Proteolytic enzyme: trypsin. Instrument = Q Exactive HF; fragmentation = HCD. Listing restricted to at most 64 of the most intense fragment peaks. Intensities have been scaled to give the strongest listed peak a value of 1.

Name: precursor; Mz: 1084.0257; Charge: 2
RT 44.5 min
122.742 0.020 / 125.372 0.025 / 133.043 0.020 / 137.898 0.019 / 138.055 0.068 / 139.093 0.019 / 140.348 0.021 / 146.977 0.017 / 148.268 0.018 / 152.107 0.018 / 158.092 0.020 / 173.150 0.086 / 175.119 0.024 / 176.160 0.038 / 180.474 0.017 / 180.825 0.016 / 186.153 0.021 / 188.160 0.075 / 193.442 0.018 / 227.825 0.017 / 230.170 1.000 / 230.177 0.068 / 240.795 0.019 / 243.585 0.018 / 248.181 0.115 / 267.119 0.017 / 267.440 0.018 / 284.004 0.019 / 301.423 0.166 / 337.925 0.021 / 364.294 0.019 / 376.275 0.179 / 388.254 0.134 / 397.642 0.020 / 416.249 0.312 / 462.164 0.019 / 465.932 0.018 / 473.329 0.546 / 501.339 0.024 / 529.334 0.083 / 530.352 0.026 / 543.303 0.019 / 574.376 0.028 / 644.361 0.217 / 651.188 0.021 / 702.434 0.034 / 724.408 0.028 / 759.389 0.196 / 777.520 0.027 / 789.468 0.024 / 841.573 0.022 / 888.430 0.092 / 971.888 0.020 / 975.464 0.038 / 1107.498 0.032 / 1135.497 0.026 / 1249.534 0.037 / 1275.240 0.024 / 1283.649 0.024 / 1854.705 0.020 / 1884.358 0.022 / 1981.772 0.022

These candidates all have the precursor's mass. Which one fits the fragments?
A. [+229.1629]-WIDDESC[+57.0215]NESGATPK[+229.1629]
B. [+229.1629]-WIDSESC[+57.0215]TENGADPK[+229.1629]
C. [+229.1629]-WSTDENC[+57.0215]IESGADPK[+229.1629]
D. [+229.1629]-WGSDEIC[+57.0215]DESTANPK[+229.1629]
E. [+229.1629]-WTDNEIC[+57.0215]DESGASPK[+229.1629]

(A)

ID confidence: very high, 99%
Explained peaks:
133.043,immonium C(cam)
230.170,tag ion
376.275,y1
388.254,a1
416.249,b1
473.329,y2
501.339,a2
529.334,b2
574.376,y3
644.361,b3
702.434,y5
759.389,b4
789.468,y6
888.430,b5
975.464,b6
1107.498,a7
1135.497,b7
1249.534,b8